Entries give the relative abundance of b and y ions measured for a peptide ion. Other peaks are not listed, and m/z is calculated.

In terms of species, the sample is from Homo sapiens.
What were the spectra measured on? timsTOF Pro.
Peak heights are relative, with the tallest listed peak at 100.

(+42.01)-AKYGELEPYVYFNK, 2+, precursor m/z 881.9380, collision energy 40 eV
261.156 95 y2
405.213 100 b3
462.235 71 b4
591.277 64 b5
704.361 75 b6
833.404 21 b7
833.419 28 y6
930.457 78 b8
930.472 84 y7
1059.515 35 y8
1093.520 36 b9

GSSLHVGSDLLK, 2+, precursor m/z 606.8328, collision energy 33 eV
260.197 62 y2
373.281 62 y3
482.236 87 b5
488.308 43 y4
575.340 56 y5
581.304 41 b6
632.361 95 y6
638.326 50 b7
725.358 37 b8
731.430 100 y7
840.385 99 b9
868.489 55 y8
953.469 12 b10
981.573 53 y9
1066.553 34 b11
1068.605 53 y10

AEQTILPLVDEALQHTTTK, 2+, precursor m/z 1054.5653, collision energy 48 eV
329.146 20 b3
430.193 25 b4
543.277 50 b5
587.315 32 y5
656.361 100 b6
715.373 37 y6
828.457 22 y7
899.495 24 y8
1028.537 9 y9
1143.564 18 y10
1242.632 19 y11
1355.717 19 y12
1452.769 13 y13